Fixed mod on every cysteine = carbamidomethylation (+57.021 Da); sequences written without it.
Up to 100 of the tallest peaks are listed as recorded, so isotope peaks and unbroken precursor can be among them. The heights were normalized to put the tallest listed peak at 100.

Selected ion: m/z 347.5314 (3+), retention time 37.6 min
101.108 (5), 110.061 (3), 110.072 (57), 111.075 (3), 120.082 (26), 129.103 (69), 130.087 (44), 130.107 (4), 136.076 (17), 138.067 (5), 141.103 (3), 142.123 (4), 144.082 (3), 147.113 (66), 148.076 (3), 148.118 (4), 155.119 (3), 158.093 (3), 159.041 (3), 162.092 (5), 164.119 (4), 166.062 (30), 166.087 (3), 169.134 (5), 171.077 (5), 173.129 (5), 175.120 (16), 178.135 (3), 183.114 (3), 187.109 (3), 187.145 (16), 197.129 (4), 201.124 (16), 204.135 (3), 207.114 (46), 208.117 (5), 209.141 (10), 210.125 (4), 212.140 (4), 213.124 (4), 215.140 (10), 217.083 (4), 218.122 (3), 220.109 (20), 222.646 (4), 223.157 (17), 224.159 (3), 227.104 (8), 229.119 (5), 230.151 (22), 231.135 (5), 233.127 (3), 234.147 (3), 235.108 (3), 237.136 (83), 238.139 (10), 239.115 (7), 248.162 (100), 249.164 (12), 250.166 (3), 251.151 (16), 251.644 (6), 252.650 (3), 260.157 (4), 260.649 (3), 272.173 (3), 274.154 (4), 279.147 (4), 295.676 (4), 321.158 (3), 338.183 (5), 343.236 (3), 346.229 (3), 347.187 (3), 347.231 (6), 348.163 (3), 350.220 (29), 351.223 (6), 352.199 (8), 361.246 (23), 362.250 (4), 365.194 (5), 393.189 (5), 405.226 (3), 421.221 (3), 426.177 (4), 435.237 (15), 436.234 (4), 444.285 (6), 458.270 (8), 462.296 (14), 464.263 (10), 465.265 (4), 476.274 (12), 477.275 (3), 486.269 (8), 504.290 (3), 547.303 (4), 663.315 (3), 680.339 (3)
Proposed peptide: VHINTDITK, probability 99%
Modifications: none; Elemental formula: C45H77N13O15; Error: +5.9 ppm; Explained intensity: 64%; Bond coverage: 7 of 8; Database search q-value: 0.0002; Observed mass: 1039.572 Da
Fragment annotation:
mz,ion
101.108,imm. K
110.072,imm. H
111.075,imm. H 13C
129.103,y1-H2O
130.087,y1-NH3
130.107,y1-H2O 13C
147.113,y1
148.118,y1 13C
187.145,internal-IT-CO
197.129,internal-IT-H2O
201.124,internal-DI-CO
209.141,a2
215.140,internal-IT
217.083,internal-TD
223.157,internal-HI-CO
224.159,internal-HI-CO 13C
229.119,internal-DI
230.151,y2-H2O
231.135,y2-NH3
237.136,b2
238.139,b2 13C
248.162,y2
249.164,y2 13C
250.166,y2 13C2
251.151,internal-HI
274.154,b5-H2O^2+
343.236,y3-H2O
350.220,b3
351.223,b3 13C
361.246,y3
362.250,y3 13C
365.194,internal-HIN
464.263,b4
465.265,b4 13C
476.274,y4
477.275,y4 13C
547.303,b5-H2O
663.315,b6-NH3
680.339,b6

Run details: Taxon: Candida albicans. Protease for the digest: trypsin. Data were collected with HCD fragmentation on LTQ Orbitrap Elite.